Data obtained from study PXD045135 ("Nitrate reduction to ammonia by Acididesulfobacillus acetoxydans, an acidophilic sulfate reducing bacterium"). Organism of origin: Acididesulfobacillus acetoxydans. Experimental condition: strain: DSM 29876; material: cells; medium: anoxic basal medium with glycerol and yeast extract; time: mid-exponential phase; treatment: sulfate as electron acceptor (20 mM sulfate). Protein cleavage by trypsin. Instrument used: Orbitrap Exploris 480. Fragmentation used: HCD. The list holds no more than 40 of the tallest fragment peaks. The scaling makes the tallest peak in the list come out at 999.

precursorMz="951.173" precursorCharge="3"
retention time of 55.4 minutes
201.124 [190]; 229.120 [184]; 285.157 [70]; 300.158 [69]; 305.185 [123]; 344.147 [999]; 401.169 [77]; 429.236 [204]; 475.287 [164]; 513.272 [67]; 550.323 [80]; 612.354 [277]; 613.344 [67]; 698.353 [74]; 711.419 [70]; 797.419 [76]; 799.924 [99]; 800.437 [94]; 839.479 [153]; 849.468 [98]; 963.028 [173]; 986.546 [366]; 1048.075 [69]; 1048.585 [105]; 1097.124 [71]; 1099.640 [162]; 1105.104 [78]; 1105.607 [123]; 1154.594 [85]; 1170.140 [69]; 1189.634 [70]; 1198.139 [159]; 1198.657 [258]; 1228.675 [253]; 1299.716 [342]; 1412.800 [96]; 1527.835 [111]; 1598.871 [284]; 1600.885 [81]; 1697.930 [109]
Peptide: LDDIGENGLNLVADIAEIFQVHGLGTK
Chance of being right: 0.99
Monoisotopic mass: 2850.4763 Da
Matched intensity: 82%
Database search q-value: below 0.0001
Protein match: Probable transaldolase (tal, A0A8S0X336)
Taxon: Acididesulfobacillus acetoxydans
Observed mass: 2850.497 Da
Peak labels: 344.147 b_3, 986.546 y_9, 1299.716 y_12, 1598.871 y_15, 612.354 y_6, 1228.675 y_11, 201.124 a_2, 229.120 b_2, 963.028 y_18++, 475.287 y_5, 1099.640 y_10, 1198.139 y_23++, 839.479 y_8, 305.185 y_3, 1105.607 y_21++ 13C, 1527.835 y_14, 1697.930 y_16, 1048.585 y_20++ 13C, 799.924 y_15++, 849.468 y_16++, 1412.800 y_13, 550.323 y_10++, 1105.104 y_21++, 401.169 internal-DDIG, 1189.634 y_23-NH3++, 711.419 y_7, 285.157 internal-NGL, 300.158 internal-IGE, 1048.075 y_20++